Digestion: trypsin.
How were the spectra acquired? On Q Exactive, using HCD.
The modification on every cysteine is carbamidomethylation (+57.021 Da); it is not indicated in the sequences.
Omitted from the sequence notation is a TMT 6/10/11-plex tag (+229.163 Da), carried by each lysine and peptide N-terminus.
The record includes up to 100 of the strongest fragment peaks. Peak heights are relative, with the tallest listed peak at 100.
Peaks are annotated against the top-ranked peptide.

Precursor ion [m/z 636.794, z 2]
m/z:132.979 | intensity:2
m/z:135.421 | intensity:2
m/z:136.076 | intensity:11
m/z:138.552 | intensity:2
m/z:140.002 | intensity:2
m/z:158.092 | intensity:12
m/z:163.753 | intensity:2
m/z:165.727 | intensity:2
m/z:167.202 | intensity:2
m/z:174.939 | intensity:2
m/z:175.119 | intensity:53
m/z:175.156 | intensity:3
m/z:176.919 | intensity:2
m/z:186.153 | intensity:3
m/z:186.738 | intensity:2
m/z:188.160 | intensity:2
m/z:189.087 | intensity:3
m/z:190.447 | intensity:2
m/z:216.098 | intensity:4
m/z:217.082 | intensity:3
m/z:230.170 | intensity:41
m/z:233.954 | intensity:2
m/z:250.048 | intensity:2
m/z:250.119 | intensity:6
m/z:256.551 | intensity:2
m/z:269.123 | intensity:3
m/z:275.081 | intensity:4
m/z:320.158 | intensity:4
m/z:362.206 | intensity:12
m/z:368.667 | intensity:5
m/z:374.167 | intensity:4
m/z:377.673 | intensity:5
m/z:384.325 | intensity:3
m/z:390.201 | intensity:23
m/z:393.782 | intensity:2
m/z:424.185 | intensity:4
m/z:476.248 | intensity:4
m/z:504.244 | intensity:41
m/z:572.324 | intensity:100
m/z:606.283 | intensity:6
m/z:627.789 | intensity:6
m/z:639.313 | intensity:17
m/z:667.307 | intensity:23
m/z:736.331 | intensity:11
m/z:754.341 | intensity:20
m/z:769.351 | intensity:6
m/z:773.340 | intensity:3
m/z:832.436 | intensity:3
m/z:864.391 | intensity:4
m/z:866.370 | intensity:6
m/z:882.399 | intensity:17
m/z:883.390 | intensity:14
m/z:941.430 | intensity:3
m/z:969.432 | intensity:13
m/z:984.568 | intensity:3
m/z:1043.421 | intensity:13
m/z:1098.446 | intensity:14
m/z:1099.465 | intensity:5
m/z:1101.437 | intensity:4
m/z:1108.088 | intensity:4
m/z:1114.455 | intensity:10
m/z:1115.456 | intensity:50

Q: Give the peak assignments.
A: [(175.119, "y1"), (606.283, "y5"), (769.351, "y6"), (883.390, "y7"), (390.201, "b1"), (504.244, "b2"), (667.307, "b3"), (754.341, "b4"), (882.399, "b5"), (969.432, "b6"), (158.092, "y1-NH3"), (374.167, "y3-NH3"), (866.370, "y7-NH3"), (736.331, "b4-H2O"), (864.391, "b5-H2O"), (362.206, "a1"), (476.248, "a2"), (639.313, "a3"), (941.430, "a6"), (627.789, "parent-H2O++"), (189.087, "int. SE-CO"), (216.098, "int. SQ"), (217.082, "int. SE"), (136.076, "imm. Y"), (230.170, "cleaved tag")]

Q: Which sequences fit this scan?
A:
#1 CNYSQSER (0.99)

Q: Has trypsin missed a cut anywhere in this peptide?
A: No missed cleavages.

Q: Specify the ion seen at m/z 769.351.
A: The ion at m/z 769.351 is y6, corresponding to the last 6 residues (YSQSER), charge 1+.

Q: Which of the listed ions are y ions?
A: y1, y5, y6 and y7.

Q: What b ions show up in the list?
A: b1, b2, b3, b4, b5 and b6.